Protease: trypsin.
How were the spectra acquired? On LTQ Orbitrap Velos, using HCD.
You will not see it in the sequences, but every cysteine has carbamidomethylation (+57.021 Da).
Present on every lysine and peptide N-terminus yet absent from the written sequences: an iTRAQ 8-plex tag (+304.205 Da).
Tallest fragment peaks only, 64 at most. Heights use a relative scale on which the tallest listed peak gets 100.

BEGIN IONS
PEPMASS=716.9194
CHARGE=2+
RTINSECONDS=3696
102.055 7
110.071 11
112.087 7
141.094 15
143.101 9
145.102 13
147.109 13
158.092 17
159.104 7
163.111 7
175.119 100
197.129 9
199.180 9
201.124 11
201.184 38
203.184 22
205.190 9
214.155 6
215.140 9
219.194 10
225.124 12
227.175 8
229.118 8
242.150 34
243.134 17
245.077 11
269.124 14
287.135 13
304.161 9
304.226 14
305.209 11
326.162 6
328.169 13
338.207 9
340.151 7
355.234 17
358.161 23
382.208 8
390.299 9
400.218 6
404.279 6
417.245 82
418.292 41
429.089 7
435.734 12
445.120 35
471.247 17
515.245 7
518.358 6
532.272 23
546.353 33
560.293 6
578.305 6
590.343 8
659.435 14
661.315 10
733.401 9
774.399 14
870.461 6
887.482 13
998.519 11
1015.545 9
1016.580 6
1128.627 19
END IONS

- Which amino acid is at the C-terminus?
  Arginine, i.e. R.

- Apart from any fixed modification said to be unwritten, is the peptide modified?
  No, none.

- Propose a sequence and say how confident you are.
  LQLLEDLER - 99%

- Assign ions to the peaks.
  imm(E) = 102.055, imm(R-NH3) = 112.087, y1-NH3 = 158.092, y1 = 175.119, int LL-CO = 199.180, int DL-CO = 201.124, int QL-CO = 214.155, int LE-CO = 215.140, int LE-H2O = 225.124, int LL = 227.175, int DL = 229.118, int QL = 242.150, int LE = 243.134, int ED = 245.077, y2-NH3 = 287.135, y2 = 304.161, intact tag = 305.209, int LED-H2O = 340.151, int QLL = 355.234, int LED = 358.161, a1 = 390.299, y3-NH3 = 400.218, y3 = 417.245, b1 = 418.292, y7-NH3²⁺ = 435.734, int LLED = 471.247, y4-NH3 = 515.245, a2 = 518.358, y4 = 532.272, b2 = 546.353, b3 = 659.435, y5 = 661.315, y6 = 774.399, y7-NH3 = 870.461, y7 = 887.482, y8-NH3 = 998.519, y8 = 1015.545

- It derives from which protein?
  Laminin subunit beta-1 (Lamb1, A0A8I5ZQ25, Rattus norvegicus), residues 1785 to 1793.

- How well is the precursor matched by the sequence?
  A theoretical m/z of 716.9193 puts the error at +0.2 ppm.